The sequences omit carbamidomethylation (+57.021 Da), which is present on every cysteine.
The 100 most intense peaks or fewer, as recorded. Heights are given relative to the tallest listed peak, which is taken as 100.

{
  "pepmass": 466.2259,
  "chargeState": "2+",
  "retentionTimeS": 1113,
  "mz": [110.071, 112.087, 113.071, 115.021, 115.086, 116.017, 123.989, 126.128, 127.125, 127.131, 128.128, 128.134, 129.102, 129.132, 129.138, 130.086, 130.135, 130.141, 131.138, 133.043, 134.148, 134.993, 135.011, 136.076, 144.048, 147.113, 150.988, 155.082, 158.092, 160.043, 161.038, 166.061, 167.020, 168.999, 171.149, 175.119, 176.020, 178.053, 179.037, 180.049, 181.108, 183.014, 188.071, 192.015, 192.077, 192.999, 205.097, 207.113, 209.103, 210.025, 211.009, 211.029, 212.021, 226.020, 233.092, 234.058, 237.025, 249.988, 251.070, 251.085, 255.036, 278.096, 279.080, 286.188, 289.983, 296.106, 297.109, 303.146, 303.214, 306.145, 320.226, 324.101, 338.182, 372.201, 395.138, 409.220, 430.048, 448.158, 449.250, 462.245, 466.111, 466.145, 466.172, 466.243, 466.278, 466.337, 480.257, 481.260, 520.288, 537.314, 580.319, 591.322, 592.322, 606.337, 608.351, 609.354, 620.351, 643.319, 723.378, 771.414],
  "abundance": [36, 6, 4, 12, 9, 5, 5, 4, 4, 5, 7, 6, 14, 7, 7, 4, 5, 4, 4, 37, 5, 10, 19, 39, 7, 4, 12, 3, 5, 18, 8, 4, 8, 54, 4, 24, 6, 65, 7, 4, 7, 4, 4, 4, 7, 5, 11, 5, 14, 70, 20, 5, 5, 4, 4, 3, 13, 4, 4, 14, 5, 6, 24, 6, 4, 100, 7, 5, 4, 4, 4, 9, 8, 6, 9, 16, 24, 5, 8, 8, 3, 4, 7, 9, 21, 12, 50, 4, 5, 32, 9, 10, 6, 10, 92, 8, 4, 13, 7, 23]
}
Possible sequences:
  CYAAYRK, probability 95%
Mods: only the fixed ones
Molecular formula: C41H62N12O11S
Precursor mass error: -1.0 ppm
Protein match: Hydroxymethylglutaryl-CoA synthase, mitochondrial (Hmgcs2, P54869)
Species: Mus musculus
Measured neutral mass: 930.437 Da
Annotation:
ion	m/z
y1	147.113
y2	303.214
y4	537.314
y5	608.351
y6	771.414
b2	324.101
b3	395.138
y1-18	129.102
y1-17	130.086
y2-17	286.188
y3-17	449.250
y4-17	520.288
y5-17	591.322
a1	133.043
a2	296.106
int(YAA)	306.145
int(AAYR)	462.245
imm R-17	112.087
imm Y	136.076
a2 M+1	297.109
y5-17 M+1	592.322
y5 M+1	609.354

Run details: Organisms in this study: Acyrthosiphon pisum and Mus musculus. Peptides were produced with trypsin as the protease. The spectra were recorded with HCD fragmentation.